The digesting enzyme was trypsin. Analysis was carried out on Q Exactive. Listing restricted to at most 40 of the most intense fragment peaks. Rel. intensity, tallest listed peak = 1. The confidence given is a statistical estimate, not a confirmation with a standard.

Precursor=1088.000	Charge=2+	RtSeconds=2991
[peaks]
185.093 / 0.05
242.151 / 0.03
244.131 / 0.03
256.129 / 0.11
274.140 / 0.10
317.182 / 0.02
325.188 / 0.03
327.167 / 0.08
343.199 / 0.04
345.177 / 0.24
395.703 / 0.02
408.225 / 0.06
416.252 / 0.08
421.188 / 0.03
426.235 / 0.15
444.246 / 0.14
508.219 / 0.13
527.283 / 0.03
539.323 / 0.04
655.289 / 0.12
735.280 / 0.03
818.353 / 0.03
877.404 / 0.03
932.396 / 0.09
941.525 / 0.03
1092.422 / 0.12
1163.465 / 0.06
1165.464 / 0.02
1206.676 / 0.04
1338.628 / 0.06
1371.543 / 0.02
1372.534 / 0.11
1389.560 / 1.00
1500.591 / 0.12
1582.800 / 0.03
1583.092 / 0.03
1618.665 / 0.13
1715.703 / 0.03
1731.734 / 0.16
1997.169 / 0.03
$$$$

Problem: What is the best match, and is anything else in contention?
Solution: TTAAVITQPEAC(cam)NYFSC(cam)NK (near certain, 99%)

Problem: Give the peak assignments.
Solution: 185.093 b2-H2O, 242.151 int(AAV), 244.131 y2-NH3, 256.129 b3-H2O, 274.140 b3, 317.182 a4, 325.188 int(ITQ-H2O), 327.167 b4-H2O, 343.199 int(ITQ), 345.177 b4, 416.252 a5, 421.188 y3, 426.235 b5-H2O, 444.246 b5, 508.219 y4, 539.323 b6-H2O, 655.289 y5, 735.280 int(PEAC(cam)NY), 818.353 y6, 932.396 y7, 1092.422 y8, 1163.465 y9, 1371.543 y11-H2O, 1372.534 y11-NH3, 1389.560 y11, 1500.591 y12-NH3, 1618.665 y13

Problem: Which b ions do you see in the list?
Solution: b3, b4 and b5.

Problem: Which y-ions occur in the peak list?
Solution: y3, y4, y5, y6, y7, y8, y9, y11 and y13.